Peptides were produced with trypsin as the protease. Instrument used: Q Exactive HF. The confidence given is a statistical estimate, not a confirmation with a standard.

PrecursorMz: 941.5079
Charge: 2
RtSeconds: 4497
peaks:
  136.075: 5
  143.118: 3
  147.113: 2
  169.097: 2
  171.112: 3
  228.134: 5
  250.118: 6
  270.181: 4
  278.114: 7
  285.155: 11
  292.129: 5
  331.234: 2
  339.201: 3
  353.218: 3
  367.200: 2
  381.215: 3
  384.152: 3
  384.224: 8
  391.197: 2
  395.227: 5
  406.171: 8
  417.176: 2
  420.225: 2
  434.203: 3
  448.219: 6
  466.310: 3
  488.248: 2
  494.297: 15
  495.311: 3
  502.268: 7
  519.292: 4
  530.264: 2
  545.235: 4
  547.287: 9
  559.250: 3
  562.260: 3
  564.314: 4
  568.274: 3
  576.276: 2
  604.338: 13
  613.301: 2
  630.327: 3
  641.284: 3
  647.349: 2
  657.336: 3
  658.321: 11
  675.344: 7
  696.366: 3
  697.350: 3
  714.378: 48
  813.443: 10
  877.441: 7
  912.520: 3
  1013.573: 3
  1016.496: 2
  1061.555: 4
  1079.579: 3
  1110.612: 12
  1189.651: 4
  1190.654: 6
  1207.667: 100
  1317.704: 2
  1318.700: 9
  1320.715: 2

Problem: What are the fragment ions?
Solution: 1207.67 y(12) | 714.38 y(7) | 494.30 int(PPTVV) | 604.34 y(12)(2+) | 1110.61 y(11) | 658.32 b(6)-NH3 | 285.16 int(GIN) | 813.44 y(8) | 1318.70 y(13)-NH3 | 547.29 b(5) | 384.22 b(4) | 406.17 int(NYQ) | 278.11 int(NY) | 675.34 b(6) | 250.12 int(NY-CO) | 448.22 int(GINY) | 1190.65 y(12)-H2O 13C | 395.23 int(PPTV) | 292.13 int(YQ) | 228.13 int(IN) | 136.08 imm Y | 1189.65 y(12)-H2O | 519.29 a(5) | 270.18 b(3) | 697.35 y(7)-NH3 | 912.52 y(9) | 657.34 b(6)-H2O | 171.11 int(GI) | 696.37 y(7)-H2O | 568.27 int(PNGDLA) | 143.12 int(GI-CO) | 384.15 int(PNGD) | 530.26 b(5)-NH3 | 147.11 y(1) | 331.23 y(3) | 1317.70 y(13)-H2O | 391.20 int(INY) | 367.20 b(4)-NH3 | 647.35 a(6)

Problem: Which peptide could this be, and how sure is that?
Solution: VGINYQPPTVVPNGDLAK, secure, 99%

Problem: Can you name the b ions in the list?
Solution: b3, b4, b5 and b6.